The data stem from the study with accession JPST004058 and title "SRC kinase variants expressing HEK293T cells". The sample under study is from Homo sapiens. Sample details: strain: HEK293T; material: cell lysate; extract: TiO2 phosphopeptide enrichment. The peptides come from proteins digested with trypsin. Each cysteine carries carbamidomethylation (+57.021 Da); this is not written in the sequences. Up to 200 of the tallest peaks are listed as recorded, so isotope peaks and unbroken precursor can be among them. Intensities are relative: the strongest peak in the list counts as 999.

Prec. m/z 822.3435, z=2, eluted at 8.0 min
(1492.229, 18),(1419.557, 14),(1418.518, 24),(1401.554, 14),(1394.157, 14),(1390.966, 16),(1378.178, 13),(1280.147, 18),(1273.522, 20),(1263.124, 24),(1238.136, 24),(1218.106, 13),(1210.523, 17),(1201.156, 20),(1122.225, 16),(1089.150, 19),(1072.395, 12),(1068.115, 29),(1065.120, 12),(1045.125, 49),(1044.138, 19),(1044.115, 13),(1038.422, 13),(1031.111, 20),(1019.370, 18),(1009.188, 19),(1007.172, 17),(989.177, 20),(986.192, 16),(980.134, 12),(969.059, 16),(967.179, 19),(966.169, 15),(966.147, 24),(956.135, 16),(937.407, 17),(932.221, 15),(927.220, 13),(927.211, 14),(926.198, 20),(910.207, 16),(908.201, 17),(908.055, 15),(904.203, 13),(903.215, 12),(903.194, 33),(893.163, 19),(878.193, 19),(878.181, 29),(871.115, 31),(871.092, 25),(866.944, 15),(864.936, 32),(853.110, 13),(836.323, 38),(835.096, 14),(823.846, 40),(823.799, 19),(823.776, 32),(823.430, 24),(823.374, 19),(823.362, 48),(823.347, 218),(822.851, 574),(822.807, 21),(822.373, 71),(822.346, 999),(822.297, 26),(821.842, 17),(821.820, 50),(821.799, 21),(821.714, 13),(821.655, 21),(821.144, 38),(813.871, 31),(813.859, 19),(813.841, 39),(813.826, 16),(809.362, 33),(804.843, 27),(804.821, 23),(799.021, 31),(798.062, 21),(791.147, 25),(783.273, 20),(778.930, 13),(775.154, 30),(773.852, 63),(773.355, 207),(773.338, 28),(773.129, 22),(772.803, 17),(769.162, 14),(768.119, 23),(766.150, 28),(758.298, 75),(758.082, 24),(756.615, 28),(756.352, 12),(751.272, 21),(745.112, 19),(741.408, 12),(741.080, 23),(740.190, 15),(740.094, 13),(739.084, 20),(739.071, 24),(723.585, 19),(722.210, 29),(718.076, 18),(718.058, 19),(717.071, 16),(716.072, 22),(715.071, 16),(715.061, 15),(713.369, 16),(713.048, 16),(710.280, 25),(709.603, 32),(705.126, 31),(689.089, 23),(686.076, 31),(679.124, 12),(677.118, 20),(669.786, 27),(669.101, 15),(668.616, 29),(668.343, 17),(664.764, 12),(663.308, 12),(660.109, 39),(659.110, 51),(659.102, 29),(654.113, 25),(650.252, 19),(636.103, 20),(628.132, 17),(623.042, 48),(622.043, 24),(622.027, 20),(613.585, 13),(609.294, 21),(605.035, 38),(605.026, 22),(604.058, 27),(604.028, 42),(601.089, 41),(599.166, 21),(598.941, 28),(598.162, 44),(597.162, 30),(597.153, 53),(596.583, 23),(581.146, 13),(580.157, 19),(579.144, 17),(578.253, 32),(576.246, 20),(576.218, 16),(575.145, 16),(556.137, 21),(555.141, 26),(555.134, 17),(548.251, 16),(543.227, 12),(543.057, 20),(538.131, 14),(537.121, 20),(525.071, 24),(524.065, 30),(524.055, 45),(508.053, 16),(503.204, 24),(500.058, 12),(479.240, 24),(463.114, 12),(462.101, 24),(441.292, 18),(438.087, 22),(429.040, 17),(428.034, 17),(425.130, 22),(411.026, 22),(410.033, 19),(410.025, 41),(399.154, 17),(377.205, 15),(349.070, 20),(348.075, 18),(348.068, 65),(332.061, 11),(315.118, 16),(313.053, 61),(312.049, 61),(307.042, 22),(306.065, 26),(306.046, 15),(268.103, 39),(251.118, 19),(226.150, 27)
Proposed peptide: KPENS[Phospho]AESNTEETK
Assignment confidence: likely
Not ruled out: KPENSAES[Phospho]NTEETK - unlikely
The peaks do not settle the modification site.
Identified fragments for the first candidate:
mz,ion
377.205,y3 +ETK
937.407,y8
1418.518,y12
758.298,y13 2+ +P
836.323,b7
609.294,b6-H3PO4
1019.370,b9-H2O
773.355,precursor-H3PO4 2+
813.841,precursor-NH3 2+
822.346,precursor 2+
773.852,precursor-H3PO4 2+ iso1
822.851,precursor 2+ iso1
823.347,precursor 2+ iso2